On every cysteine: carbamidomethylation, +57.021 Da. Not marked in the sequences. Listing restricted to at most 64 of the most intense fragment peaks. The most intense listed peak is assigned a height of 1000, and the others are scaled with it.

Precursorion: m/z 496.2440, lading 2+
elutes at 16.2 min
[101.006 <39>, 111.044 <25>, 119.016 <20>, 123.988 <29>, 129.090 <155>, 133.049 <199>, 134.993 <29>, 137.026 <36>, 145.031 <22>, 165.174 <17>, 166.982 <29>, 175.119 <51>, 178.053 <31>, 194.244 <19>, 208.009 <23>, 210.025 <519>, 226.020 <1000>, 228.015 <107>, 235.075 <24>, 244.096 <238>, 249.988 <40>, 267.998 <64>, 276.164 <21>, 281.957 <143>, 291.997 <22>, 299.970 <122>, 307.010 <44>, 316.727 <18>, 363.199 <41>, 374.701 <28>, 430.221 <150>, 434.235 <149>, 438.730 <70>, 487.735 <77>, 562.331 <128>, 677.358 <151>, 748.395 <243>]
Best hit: DQADKASTR [0.99]
Mass error: +0.4 ppm
Intensity explained: 33%
Backbone bonds with an ion: 8 of 8
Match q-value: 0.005
Precursor neutral mass: 990.473 Da
Order taken from the database: none
Fragment matches:
y1	175.119
b2	244.096
y2	276.164
y3	363.199
y7 2+	374.701
y8-NH3 2+	430.221
y4	434.235
y8 2+	438.730
prec-NH3 2+	487.735
y5	562.331
y6	677.358
y7	748.395

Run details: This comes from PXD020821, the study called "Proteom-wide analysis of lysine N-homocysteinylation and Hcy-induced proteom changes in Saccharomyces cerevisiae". The digesting enzyme was trypsin. Analysis was carried out on Q Exactive.